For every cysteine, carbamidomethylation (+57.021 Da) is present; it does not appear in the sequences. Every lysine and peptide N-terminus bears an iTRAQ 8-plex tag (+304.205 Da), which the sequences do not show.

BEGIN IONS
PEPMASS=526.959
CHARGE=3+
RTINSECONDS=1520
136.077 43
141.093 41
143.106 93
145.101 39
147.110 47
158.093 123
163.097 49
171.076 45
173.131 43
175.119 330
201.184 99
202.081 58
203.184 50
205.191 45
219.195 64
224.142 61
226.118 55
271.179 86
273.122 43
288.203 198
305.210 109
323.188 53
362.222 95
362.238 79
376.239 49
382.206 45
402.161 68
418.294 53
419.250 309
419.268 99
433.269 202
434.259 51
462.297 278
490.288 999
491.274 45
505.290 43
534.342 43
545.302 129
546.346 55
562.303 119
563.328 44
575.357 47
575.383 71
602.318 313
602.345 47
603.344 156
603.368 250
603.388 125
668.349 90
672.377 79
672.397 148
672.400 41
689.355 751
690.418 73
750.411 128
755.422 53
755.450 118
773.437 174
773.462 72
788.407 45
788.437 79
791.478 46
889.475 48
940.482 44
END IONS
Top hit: GGALSTVSGGAELR [near certain]
PTMs: only the fixed ones | Chemical formula: C59[13C]7H115N20[15N]O23 | Calculated mass: 1577.8680 Da | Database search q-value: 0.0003 | Taxon: Felis catus | Neutral mass: 1577.855 Da
Assigned peaks: y1-17 158.093; y1 175.119; int SGG 202.081; y2-17 271.179; y2 288.203; intact tag 305.210; b1 362.238; b2 419.250; a3 462.297; b3 490.288; y5 545.302; a4 575.383; y6 602.318; b4 603.368; b5-18 672.397; y7 689.355; b5 690.418; b6-18 773.437; y8 788.437; y9 889.475

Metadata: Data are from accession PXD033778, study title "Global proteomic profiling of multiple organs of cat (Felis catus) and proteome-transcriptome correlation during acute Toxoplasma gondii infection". The sample derives from Felis catus. Proteolysis was carried out with trypsin. MS instrument: TripleTOF 5600.